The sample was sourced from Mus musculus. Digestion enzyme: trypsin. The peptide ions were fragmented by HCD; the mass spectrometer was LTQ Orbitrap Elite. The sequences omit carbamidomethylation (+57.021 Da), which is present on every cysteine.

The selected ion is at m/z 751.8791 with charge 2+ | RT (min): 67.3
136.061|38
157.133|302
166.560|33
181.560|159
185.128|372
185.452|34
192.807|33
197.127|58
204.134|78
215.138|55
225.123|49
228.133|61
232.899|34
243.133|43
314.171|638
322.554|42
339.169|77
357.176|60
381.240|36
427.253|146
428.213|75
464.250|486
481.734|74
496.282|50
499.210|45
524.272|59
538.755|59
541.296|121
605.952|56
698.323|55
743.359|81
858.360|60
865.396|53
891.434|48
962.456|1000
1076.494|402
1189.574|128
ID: no peptide assigned
Neutral mass: 1501.744 Da